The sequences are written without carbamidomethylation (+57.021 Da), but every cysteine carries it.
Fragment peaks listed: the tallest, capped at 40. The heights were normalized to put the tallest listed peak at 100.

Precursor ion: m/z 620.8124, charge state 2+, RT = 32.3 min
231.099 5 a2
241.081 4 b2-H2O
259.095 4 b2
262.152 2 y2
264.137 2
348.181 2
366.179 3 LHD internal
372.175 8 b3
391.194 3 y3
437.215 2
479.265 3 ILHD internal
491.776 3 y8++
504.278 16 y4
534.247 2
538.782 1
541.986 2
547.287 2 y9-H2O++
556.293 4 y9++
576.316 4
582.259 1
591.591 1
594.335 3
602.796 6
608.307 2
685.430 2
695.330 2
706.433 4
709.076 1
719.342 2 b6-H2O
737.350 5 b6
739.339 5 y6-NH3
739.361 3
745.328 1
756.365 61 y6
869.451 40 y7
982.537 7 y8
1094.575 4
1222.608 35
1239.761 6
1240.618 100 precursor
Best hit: EEILHDLESR
Estimated confidence: very high, 99%
Mods: none
Chemical formula: C52H85N15O20
Calculated monoisotopic mass: 1239.6095 Da
Error: +0.6 ppm
Explained intensity: 76%
Backbone bonds with an ion: 7 of 9
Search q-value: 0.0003
Protein's organism: Mus musculus

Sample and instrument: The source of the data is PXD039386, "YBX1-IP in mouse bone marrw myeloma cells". Organism of origin: Mus musculus. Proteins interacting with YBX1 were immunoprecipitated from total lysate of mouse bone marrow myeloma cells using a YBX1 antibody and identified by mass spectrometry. Sample details: material: bone marrow myeloma cells; treatment: immunoprecipitation with anti-YBX1 antibody; extract: YBX1 immunoprecipitate, in-gel trypsin digest. Peptides were produced with trypsin as the protease. Spectra from Q Exactive HF, fragmentation method CID.